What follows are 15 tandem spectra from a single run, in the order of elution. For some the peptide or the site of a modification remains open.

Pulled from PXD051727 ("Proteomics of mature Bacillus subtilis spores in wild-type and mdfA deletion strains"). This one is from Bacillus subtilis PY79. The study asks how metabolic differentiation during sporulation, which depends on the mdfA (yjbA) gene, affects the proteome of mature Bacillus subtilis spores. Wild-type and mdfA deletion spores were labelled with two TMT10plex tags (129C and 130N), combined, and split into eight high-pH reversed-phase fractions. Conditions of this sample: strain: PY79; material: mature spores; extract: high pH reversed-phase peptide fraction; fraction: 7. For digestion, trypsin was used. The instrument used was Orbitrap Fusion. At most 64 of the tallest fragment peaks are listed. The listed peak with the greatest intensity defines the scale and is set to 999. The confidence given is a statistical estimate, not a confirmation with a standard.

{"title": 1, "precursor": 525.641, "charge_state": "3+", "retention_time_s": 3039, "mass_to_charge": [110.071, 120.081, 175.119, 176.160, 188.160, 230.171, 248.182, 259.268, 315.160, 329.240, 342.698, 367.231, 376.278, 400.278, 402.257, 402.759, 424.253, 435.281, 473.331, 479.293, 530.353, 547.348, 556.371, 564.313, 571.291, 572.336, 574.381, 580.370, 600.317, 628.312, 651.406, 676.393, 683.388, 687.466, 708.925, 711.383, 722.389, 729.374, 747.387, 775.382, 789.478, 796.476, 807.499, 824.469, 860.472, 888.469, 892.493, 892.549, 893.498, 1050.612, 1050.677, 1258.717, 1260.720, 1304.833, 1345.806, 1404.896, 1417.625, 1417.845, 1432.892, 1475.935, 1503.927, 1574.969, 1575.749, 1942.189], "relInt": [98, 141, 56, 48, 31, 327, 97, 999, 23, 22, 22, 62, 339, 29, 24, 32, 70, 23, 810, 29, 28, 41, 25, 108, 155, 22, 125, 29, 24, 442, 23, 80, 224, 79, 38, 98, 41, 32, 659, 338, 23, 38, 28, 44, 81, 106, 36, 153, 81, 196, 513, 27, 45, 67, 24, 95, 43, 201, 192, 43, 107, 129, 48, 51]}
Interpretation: [TMT6plex]-HGM[Oxidation]GFILTPK[TMT6plex] (confidence 99%)
Backbone bonds with an ion: 9 of 9
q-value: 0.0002
From protein: Uncharacterized protein YphB (yphB, P50742)
Species: Bacillus subtilis
Peak annotations: 110.071 (immonium H); 120.081 (immonium F); 230.171 (cleaved tag); 367.231 (b1); 376.278 (y1); 424.253 (b2); 473.331 (y2); 556.371 (y3-H2O); 564.313 (b4-CH4SO); 571.291 (b3); 574.381 (y3); 600.317 (a4); 628.312 (b4); 687.466 (y4); 711.383 (b5-CH4SO); 747.387 (a5); 775.382 (b5); 824.469 (b6-CH4SO); 860.472 (a6); 888.469 (b6)

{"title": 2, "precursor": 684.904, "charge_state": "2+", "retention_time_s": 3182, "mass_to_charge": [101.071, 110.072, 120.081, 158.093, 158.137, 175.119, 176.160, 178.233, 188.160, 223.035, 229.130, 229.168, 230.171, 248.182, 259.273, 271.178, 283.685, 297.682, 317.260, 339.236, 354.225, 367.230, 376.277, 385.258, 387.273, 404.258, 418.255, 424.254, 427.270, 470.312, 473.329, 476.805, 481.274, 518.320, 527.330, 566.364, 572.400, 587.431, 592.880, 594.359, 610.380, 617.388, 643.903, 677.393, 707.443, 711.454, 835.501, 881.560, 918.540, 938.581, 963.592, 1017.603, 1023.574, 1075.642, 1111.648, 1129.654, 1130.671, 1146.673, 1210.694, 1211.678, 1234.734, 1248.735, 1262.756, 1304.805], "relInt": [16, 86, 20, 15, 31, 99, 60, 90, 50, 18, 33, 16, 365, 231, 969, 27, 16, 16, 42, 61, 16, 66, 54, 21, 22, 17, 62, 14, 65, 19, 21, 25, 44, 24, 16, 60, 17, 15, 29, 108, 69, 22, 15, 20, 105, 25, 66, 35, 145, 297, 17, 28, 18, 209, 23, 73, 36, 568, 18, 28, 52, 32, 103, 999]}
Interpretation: [TMT6plex]-HGGILQM[Oxidation]VLR (confidence 90%)
Backbone bonds with an ion: 8 of 9
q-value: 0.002
From protein: Aconitate hydratase A (citB, P09339)
Species: Bacillus subtilis
Peak annotations: 101.071 (immonium Q); 110.072 (immonium H); 158.093 (y1-NH3); 175.119 (y1); 230.171 (cleaved tag); 271.178 (y2-NH3); 339.236 (a1); 354.225 (b5²⁺); 367.230 (b1); 387.273 (y3); 418.255 (b6²⁺); 424.254 (b2); 470.312 (y4-CH4SO); 481.274 (b3); 566.364 (a4); 594.359 (b4); 707.443 (b5); 711.454 (y6-CH4SO); 835.501 (b6); 881.560 (y8-CH4SO); 918.540 (b7-CH4SO); 938.581 (y9-CH4SO); 1017.603 (b8-CH4SO)

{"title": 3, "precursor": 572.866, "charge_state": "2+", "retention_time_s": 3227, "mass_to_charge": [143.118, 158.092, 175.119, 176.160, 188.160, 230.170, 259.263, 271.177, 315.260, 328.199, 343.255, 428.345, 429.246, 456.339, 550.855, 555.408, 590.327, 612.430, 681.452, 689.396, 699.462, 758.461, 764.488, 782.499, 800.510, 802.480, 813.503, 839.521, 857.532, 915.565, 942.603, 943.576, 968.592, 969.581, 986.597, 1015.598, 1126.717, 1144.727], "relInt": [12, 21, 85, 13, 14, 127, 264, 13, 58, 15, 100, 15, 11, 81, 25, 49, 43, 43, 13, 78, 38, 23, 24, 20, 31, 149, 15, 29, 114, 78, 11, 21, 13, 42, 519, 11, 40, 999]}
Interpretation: [TMT6plex]-LSVGATIVR (confidence 65%) or [TMT6plex]-LSVGATVIR (confidence 25%)
Peak annotations (first sequence): 158.092 (y1-NH3); 175.119 (y1); 230.170 (cleaved tag); 271.177 (y5-H2O²⁺); 315.260 (a1); 343.255 (b1); 758.461 (b6); 802.480 (y8); 1144.727 (parent)

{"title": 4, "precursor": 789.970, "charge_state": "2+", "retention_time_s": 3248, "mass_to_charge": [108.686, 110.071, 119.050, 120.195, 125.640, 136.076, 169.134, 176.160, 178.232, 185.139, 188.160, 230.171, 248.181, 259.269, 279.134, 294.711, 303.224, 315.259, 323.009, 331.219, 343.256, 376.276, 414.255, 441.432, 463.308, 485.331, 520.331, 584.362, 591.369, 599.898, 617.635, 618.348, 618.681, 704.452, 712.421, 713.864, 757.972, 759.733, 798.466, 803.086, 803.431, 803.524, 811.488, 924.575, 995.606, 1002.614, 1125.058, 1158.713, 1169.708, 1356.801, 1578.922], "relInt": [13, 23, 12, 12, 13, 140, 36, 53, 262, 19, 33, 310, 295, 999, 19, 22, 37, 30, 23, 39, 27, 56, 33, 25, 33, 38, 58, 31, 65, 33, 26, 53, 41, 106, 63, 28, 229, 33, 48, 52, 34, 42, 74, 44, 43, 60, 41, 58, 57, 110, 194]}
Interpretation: [TMT6plex]-TM[Oxidation]VAQVLAGSK[TMT6plex] (confidence 90%)
Backbone bonds with an ion: 8 of 10
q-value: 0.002
From protein: ATP-dependent DNA helicase RecQ (recQ, O34748)
Species: Bacillus subtilis
Peak annotations: 230.171 (cleaved tag); 303.224 (a1); 331.219 (b1); 376.276 (y1); 414.255 (b2-CH4SO); 463.308 (y2); 520.331 (y3); 584.362 (b4-CH4SO); 591.369 (y4); 704.452 (y5); 712.421 (b5-CH4SO); 757.972 (parent-CH4SO²⁺); 803.524 (y6); 811.488 (b6-CH4SO); 924.575 (b7-CH4SO); 995.606 (b8-CH4SO); 1002.614 (y8)

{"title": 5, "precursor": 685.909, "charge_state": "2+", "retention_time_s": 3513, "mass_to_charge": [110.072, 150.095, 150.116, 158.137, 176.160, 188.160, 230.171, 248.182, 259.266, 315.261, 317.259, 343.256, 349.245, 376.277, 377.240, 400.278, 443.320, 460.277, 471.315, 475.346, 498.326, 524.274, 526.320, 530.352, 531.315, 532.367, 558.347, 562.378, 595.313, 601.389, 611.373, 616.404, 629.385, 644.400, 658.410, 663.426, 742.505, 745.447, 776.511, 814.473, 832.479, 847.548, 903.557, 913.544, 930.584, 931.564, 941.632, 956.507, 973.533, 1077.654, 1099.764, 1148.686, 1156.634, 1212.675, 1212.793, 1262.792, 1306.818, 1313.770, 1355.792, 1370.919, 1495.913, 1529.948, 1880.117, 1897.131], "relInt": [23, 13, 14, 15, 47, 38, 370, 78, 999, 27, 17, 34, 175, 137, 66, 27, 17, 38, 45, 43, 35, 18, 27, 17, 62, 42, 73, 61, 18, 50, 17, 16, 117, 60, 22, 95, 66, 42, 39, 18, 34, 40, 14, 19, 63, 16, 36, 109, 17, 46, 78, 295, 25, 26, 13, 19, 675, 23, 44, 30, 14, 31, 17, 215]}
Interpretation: [TMT6plex]-FM[Oxidation]AITSVK[TMT6plex] (confidence 90%)
Backbone bonds with an ion: 7 of 7
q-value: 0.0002
From protein: High-affinity proline transporter PutP (putP, P94392)
Species: Bacillus subtilis
Peak annotations: 230.171 (cleaved tag); 349.245 (a1); 376.277 (y1); 377.240 (b1); 460.277 (b2-CH4SO); 475.346 (y2); 524.274 (b2); 531.315 (b3-CH4SO); 562.378 (y3); 595.313 (b3); 644.400 (b4-CH4SO); 663.426 (y4); 745.447 (b5-CH4SO); 776.511 (y5); 832.479 (b6-CH4SO); 847.548 (y6); 930.584 (y7-CH4SO)

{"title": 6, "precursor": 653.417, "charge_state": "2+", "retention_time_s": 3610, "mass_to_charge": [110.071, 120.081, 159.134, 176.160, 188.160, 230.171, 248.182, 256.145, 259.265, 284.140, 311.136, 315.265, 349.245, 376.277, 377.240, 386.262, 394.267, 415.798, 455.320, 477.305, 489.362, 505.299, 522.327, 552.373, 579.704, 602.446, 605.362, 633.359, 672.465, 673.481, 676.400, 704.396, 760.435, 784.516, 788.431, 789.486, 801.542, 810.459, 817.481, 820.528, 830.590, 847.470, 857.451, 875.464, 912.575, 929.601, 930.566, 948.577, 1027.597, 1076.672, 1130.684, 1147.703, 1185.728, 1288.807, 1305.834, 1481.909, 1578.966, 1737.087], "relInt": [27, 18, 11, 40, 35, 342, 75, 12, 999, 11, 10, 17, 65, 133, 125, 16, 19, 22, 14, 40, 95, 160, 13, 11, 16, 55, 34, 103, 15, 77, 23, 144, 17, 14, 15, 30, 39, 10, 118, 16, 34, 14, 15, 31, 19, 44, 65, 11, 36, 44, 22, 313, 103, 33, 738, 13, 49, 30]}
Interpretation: [TMT6plex]-FQQAILK[TMT6plex] (confidence 99%)
Backbone bonds with an ion: 6 of 6
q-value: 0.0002
Peak annotations: 120.081 (immonium F); 230.171 (cleaved tag); 349.245 (a1); 376.277 (y1); 377.240 (b1); 477.305 (a2); 489.362 (y2); 505.299 (b2); 602.446 (y3); 605.362 (a3); 633.359 (b3); 673.481 (y4); 676.400 (a4); 704.396 (b4); 784.516 (y5-NH3); 789.486 (a5); 801.542 (y5); 817.481 (b5); 912.575 (y6-NH3); 929.601 (y6); 930.566 (b6); 1305.834 (parent)

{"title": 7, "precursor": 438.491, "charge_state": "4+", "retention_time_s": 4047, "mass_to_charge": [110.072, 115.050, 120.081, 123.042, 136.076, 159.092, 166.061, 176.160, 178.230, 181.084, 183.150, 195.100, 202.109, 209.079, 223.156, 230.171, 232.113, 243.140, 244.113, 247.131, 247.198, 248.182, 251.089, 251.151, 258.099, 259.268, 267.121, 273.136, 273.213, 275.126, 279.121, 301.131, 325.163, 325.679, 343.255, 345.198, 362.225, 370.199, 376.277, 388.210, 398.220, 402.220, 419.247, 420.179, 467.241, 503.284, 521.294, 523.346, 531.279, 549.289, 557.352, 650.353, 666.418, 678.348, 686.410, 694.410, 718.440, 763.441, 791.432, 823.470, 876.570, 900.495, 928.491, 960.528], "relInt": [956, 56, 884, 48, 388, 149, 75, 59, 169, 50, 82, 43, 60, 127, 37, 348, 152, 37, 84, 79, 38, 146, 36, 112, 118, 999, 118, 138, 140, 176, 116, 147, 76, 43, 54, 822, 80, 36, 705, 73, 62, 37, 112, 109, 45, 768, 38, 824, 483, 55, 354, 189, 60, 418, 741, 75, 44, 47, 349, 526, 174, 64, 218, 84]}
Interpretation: [TMT6plex]-DWFIHHYFK[TMT6plex] (confidence 99%)
Backbone bonds with an ion: 8 of 8
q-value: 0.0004
From protein: Uncharacterized protein YqgT (yqgT, P54497)
Species: Bacillus subtilis
Peak annotations: 110.072 (immonium H); 120.081 (immonium F); 136.076 (immonium Y); 159.092 (immonium W); 223.156 (int IH-CO); 230.171 (cleaved tag); 247.131 (int HH-CO); 251.151 (int IH); 273.136 (int HY-CO); 275.126 (int HH); 301.131 (int HY); 345.198 (b1); 376.277 (y1); 388.210 (int IHH); 398.220 (int FIH); 503.284 (a2); 523.346 (y2); 531.279 (b2); 650.353 (a3); 678.348 (b3); 686.410 (y3); 763.441 (a4); 791.432 (b4); 823.470 (y4); 900.495 (a5); 928.491 (b5); 960.528 (y5)

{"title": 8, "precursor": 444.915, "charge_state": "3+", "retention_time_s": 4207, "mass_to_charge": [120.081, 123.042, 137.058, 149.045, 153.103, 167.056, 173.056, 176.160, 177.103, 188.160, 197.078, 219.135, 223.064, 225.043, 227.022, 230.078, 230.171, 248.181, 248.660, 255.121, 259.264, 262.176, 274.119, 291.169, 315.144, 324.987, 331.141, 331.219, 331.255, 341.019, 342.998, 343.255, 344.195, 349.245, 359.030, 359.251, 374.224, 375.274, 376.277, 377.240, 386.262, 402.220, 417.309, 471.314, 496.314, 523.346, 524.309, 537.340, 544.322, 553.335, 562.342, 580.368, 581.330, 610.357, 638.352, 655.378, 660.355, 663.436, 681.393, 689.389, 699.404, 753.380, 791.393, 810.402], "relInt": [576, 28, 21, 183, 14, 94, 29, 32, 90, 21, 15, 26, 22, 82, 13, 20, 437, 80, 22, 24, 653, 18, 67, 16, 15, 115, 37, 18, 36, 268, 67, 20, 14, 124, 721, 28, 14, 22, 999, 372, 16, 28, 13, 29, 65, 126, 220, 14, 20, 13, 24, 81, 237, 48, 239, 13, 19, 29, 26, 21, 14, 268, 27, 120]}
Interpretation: [TMT6plex]-FFGGDGFK[TMT6plex] (confidence 99%)
Backbone bonds with an ion: 7 of 7
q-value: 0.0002
From protein: Phosphoglucosamine mutase (glmM, O34824)
Species: Bacillus subtilis
Peak annotations: 120.081 (immonium F); 173.056 (int GD); 230.078 (int GGD); 230.171 (cleaved tag); 262.176 (y2²⁺); 349.245 (a1); 359.251 (y1-NH3); 376.277 (y1); 377.240 (b1); 496.314 (a2); 523.346 (y2); 524.309 (b2); 553.335 (a3); 580.368 (y3); 581.330 (b3); 610.357 (a4); 638.352 (b4); 753.380 (b5); 810.402 (b6)

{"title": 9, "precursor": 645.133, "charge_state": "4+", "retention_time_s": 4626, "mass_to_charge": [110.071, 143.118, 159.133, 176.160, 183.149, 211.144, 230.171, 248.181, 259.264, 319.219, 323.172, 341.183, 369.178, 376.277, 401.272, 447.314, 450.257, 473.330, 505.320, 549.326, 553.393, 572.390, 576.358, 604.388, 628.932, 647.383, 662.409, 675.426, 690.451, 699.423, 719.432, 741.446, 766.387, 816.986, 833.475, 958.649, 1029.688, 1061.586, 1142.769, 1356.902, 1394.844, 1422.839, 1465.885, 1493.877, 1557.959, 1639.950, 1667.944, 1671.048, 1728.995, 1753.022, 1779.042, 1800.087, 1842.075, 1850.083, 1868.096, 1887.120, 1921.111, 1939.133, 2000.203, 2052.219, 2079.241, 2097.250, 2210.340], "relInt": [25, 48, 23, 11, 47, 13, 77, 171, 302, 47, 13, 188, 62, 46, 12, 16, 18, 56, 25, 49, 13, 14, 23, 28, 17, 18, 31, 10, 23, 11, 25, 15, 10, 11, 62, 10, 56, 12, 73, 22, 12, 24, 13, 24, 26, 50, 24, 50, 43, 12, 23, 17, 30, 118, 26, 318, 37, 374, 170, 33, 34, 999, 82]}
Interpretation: [TMT6plex]-GYVLGNIDC[Carbamidomethyl]TIIAQK[TMT6plex]PK[TMT6plex] (confidence 90%)
Backbone bonds with an ion: 12 of 16
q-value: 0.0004
From protein: 2-C-methyl-D-erythritol 2,4-cyclodiphosphate synthase (ispF, Q06756)
Species: Bacillus subtilis
Peak annotations: 230.171 (cleaved tag); 376.277 (y1); 450.257 (b2); 473.330 (y2); 549.326 (b3); 662.409 (b4); 719.432 (b5); 833.475 (b6); 958.649 (y4); 1029.688 (y5); 1061.586 (b8); 1142.769 (y6); 1356.902 (y8); 1842.075 (y12-NH3)

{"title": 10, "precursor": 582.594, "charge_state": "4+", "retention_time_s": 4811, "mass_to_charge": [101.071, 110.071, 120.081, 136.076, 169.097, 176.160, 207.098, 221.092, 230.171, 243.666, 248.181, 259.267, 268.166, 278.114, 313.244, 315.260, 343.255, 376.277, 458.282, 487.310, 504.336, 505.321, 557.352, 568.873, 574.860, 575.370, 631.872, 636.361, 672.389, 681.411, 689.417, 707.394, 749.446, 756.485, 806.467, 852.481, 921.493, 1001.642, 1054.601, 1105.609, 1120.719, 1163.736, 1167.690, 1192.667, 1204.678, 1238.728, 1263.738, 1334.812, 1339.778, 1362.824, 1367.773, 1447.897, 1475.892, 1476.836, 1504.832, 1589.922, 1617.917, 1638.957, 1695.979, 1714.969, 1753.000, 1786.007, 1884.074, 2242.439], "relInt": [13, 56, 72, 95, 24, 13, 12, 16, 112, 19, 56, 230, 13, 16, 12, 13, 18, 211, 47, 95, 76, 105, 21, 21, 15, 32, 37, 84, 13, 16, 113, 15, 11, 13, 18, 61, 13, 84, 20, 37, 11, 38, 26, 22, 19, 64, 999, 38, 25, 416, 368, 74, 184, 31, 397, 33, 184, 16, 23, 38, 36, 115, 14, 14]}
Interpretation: [TMT6plex]-IDVSK[TMT6plex]FDVIYGGAQK[TMT6plex] (confidence 99%)
Backbone bonds with an ion: 12 of 14
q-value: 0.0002
From protein: Phosphoserine aminotransferase (serC, P80862)
Species: Bacillus subtilis
Peak annotations: 101.071 (immonium Q); 120.081 (immonium F); 136.076 (immonium Y); 221.092 (int YG); 230.171 (cleaved tag); 278.114 (int YGG); 315.260 (a1); 343.255 (b1); 376.277 (y1); 458.282 (b2); 487.310 (y2-NH3); 504.336 (y2); 557.352 (b3); 574.860 (b6²⁺); 575.370 (y3); 672.389 (y5-NH3); 689.417 (y5); 707.394 (int SK[TMT6plex]FD); 852.481 (y6); 1001.642 (b5); 1263.738 (b7); 1447.897 (a9); 1475.892 (b9); 1638.957 (b10); 1695.979 (b11); 1753.000 (b12)

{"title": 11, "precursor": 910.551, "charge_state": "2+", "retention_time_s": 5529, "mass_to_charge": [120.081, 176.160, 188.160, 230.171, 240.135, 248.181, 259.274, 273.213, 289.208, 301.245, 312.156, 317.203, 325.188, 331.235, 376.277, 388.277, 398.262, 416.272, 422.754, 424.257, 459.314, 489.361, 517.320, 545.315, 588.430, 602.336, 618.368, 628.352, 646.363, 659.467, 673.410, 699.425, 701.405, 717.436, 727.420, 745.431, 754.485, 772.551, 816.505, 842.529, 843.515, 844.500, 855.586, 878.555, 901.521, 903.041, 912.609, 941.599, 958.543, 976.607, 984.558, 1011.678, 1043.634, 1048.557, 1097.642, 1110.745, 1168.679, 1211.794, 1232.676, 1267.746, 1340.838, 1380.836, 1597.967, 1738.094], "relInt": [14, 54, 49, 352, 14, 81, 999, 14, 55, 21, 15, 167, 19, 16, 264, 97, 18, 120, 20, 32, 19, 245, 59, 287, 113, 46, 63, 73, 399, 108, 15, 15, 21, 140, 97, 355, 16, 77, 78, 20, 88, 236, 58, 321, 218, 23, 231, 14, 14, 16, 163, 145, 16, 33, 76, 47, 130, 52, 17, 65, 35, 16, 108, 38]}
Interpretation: [TMT6plex]-SVETVVGM[Oxidation]LAVLK[TMT6plex] (confidence 99%)
Backbone bonds with an ion: 12 of 12
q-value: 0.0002
From protein: Surfactin synthase subunit 2 (srfAB, Q04747)
Species: Bacillus subtilis
Peak annotations: 230.171 (cleaved tag); 289.208 (a1); 317.203 (b1); 376.277 (y1); 388.277 (a2); 398.262 (b2-H2O); 416.272 (b2); 489.361 (y2); 517.320 (a3); 545.315 (b3); 588.430 (y3); 618.368 (a4); 628.352 (b4-H2O); 646.363 (b4); 659.467 (y4); 717.436 (a5); 727.420 (b5-H2O); 745.431 (b5); 772.551 (y5); 816.505 (a6); 844.500 (b6); 855.586 (y6-CH4SO); 878.555 (parent-CH4SO²⁺); 901.521 (b7); 912.609 (y7-CH4SO); 976.607 (y7); 984.558 (b8-CH4SO); 1011.678 (y8-CH4SO); 1048.557 (b8); 1097.642 (b9-CH4SO); 1110.745 (y9-CH4SO); 1168.679 (b10-CH4SO); 1211.794 (y10-CH4SO); 1232.676 (b10); 1267.746 (b11-CH4SO); 1340.838 (y11-CH4SO); 1380.836 (b12-CH4SO)

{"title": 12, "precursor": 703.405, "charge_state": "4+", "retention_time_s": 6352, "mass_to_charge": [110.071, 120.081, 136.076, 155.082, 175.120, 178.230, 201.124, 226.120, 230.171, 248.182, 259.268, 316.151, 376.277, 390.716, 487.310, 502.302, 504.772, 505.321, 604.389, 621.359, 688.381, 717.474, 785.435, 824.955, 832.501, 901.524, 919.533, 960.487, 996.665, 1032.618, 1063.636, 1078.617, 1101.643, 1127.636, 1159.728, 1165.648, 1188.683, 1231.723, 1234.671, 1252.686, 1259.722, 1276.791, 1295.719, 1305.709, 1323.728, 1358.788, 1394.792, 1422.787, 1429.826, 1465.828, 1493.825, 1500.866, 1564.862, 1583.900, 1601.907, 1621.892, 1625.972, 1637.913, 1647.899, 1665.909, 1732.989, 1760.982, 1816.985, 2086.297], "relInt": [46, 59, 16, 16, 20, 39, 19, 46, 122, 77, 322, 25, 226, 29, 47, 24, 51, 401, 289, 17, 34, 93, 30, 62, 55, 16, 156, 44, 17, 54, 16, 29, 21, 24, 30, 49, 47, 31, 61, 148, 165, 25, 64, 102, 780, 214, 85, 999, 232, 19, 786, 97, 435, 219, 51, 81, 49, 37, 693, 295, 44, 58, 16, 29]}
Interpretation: [TMT6plex]-K[TMT6plex]WGM[Oxidation]TSSAVAATLLSDLVEK[TMT6plex] (confidence 99%)
Backbone bonds with an ion: 15 of 19
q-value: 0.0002
From protein: Putative Rieske 2Fe-2S iron-sulfur protein YhfW (yhfW, O07622)
Species: Bacillus subtilis
Peak annotations: 201.124 (int LS); 230.171 (cleaved tag); 316.151 (int LSD); 376.277 (y1); 487.310 (y2-H2O); 505.321 (y2); 604.389 (y3); 717.474 (y4); 832.501 (y5); 901.524 (y6-H2O); 919.533 (y6); 1032.618 (y7); 1078.617 (b5); 1101.643 (b6-CH4SO); 1165.648 (b6); 1188.683 (b7-CH4SO); 1234.671 (b7-H2O); 1252.686 (b7); 1259.722 (b8-CH4SO); 1295.719 (a8); 1305.709 (b8-H2O); 1323.728 (b8); 1358.788 (b9-CH4SO); 1394.792 (a9); 1422.787 (b9); 1429.826 (b10-CH4SO); 1465.828 (a10); 1493.825 (b10); 1500.866 (b11-CH4SO); 1564.862 (b11); 1601.907 (b12-CH4SO); 1637.913 (a12); 1647.899 (b12-H2O); 1665.909 (b12); 1732.989 (y15); 1760.982 (b13-H2O)

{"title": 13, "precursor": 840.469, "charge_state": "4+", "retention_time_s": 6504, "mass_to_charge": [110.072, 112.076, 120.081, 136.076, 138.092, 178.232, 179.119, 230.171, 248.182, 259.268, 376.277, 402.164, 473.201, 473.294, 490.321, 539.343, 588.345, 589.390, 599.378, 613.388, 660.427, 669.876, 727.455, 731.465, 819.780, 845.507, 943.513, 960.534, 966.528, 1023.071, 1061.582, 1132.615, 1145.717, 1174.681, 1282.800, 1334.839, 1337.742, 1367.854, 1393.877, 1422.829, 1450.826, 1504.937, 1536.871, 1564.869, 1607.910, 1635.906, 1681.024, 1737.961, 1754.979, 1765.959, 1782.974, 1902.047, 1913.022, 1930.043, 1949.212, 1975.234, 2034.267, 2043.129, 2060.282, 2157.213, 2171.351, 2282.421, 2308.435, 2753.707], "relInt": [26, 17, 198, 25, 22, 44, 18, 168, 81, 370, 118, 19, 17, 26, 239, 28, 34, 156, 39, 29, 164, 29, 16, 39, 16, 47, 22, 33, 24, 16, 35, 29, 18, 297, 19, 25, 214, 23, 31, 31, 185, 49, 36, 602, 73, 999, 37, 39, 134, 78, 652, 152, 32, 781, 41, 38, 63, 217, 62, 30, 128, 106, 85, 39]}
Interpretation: [TMT6plex]-TIEK[TMT6plex]EDYLNAFFIIAATDNAAVNK[TMT6plex] (confidence 99%)
Backbone bonds with an ion: 17 of 23
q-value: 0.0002
From protein: Precorrin-2 dehydrogenase (sirC, O34813)
Species: Bacillus subtilis
Peak annotations: 120.081 (immonium F); 136.076 (immonium Y); 230.171 (cleaved tag); 376.277 (y1); 402.164 (int ATDN); 473.294 (y2-NH3); 490.321 (y2); 589.390 (y3); 660.427 (y4); 731.465 (y5); 845.507 (y6); 943.513 (y7-NH3); 960.534 (y7); 1061.582 (y8); 1132.615 (y9); 1174.681 (b6); 1337.742 (b7); 1422.829 (a8); 1450.826 (b8); 1536.871 (a9); 1564.869 (b9); 1607.910 (a10); 1635.906 (b10); 1754.979 (a11); 1765.959 (b11-NH3); 1782.974 (b11); 1902.047 (a12); 1913.022 (b12-NH3); 1930.043 (b12); 2043.129 (b13)

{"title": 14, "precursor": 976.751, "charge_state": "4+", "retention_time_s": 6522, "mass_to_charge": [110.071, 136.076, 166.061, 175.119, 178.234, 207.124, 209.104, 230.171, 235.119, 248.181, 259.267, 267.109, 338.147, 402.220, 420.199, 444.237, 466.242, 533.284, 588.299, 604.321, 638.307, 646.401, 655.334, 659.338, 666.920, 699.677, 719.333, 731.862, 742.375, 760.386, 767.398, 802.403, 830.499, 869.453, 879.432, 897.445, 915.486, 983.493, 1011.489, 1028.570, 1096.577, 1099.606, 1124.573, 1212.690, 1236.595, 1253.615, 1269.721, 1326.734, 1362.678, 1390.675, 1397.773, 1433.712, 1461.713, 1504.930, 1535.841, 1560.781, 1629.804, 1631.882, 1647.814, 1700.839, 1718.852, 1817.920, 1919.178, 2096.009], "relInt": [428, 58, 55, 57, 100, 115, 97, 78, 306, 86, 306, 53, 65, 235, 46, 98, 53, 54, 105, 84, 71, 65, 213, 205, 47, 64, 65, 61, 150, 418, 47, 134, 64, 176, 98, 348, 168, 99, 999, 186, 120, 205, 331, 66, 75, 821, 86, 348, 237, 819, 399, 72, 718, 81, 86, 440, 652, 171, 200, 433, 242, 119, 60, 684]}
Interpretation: [TMT6plex]-GDWATHNIEHAVSAVYDIPHAGGLAILFPNWM[Oxidation]R (confidence 90%)
Backbone bonds with an ion: 17 of 32
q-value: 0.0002
From protein: Probable NADH-dependent butanol dehydrogenase 1 (yugJ, O05239)
Species: Bacillus subtilis
Peak annotations: 110.071 (immonium H); 136.076 (immonium Y); 175.119 (y1); 207.124 (int PH-CO); 209.104 (int HA); 230.171 (cleaved tag); 235.119 (int PH); 267.109 (int EH); 338.147 (int EHA); 402.220 (b2); 420.199 (int PHAGG); 444.237 (y3-CH4SO); 466.242 (int THNI); 533.284 (int PHAGGL); 588.299 (b3); 655.334 (y5-CH4SO); 659.338 (b4); 719.333 (y5); 742.375 (b5-H2O); 760.386 (b5); 802.403 (y6-CH4SO); 869.453 (a6); 879.432 (b6-H2O); 897.445 (b6); 915.486 (y7-CH4SO); 983.493 (a7); 1011.489 (b7); 1028.570 (y8-CH4SO); 1096.577 (a8); 1099.606 (y9-CH4SO); 1124.573 (b8); 1212.690 (y10-CH4SO); 1236.595 (b9-NH3); 1253.615 (b9); 1269.721 (y11-CH4SO); 1326.734 (y12-CH4SO); 1362.678 (b24-NH3²⁺); 1390.675 (b10); 1397.773 (y13-CH4SO); 1433.712 (a11); 1461.713 (b11); 1560.781 (b12); 1629.804 (b13-H2O); 1631.882 (y15-CH4SO); 1647.814 (b13); 1700.839 (b14-H2O); 1718.852 (b14); 1817.920 (b15); 2096.009 (b17)

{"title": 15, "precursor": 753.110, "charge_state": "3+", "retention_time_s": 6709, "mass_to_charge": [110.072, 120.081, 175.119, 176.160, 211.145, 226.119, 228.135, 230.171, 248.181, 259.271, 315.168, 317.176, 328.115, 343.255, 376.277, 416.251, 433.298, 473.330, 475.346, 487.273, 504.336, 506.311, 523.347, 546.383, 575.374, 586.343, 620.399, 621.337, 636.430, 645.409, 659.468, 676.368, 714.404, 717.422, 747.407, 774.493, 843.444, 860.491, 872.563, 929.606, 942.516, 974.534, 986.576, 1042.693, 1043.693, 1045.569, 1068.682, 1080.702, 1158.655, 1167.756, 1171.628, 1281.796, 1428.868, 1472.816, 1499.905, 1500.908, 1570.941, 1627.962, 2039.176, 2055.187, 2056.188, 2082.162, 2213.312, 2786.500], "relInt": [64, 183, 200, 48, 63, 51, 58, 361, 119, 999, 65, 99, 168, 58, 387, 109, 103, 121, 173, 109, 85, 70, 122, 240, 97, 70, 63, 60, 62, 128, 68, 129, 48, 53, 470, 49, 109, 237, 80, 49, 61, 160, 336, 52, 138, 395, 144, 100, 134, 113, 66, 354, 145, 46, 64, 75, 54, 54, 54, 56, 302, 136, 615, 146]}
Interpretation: [TMT6plex]-WPYALNALLPDDIAVK[TMT6plex] (confidence 90%)
Backbone bonds with an ion: 13 of 15
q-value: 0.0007
From protein: tRNA pseudouridine synthase A (truA, P70973)
Species: Bacillus subtilis
Peak annotations: 230.171 (cleaved tag); 328.115 (int PDD); 376.277 (y1); 416.251 (b1); 475.346 (y2); 546.383 (y3); 659.468 (y4); 676.368 (b3); 747.407 (b4); 774.493 (y5); 860.491 (b5); 974.534 (b6); 986.576 (y7); 1045.569 (b7); 1158.655 (b8)